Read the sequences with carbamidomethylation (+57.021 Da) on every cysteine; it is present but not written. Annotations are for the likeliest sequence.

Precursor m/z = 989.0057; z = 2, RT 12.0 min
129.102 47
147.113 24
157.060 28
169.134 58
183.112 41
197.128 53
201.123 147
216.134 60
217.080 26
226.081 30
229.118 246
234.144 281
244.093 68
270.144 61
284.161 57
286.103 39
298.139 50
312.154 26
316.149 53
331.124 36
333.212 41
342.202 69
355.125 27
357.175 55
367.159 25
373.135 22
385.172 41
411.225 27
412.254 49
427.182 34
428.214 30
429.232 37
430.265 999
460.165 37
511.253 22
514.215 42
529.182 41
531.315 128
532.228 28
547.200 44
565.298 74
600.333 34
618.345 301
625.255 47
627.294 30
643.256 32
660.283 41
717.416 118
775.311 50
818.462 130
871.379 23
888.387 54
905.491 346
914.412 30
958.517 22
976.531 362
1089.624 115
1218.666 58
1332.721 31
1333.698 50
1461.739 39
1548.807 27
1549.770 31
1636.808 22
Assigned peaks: 129.102: y1-18, 147.113: y1, 169.134: int PV-28, 197.128: int PV, 201.123: a2, 216.134: y2-18, 217.080: int SE, 226.081: int EN-18, 229.118: b2, 234.144: y2, 244.093: int EN, 284.161: int PVS, 298.139: int DLS-18, 316.149: int DLS, 331.124: int SEN, 333.212: y3, 342.202: b3, 355.125: int ENE-18, 357.175: int NEL, 373.135: int ENE, 411.225: b4-18, 412.254: y4-18, 428.214: int NELA, 429.232: b4, 430.265: y4, 460.165: int SENE, 531.315: y5, 600.333: y6-18, 618.345: y6, 627.294: b6-18, 717.416: y7, 818.462: y8, 871.379: b8-17, 888.387: b8, 905.491: y9, 958.517: y10-18, 976.531: y10, 1089.624: y11, 1218.666: y12, 1461.739: y14
Top candidate: IDLSSENELASTVSTPVSK, probability 99%
Molecular formula: C83H141N21O34; Calculated monoisotopic mass: 1975.9950 Da; Explained intensity: 83%; Cleavages seen: 16 of 18; Precursor neutral mass: 1975.997 Da

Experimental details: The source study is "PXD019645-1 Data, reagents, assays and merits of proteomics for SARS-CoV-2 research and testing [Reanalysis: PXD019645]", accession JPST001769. Digest: trypsin. Spectra from Orbitrap Fusion Lumos.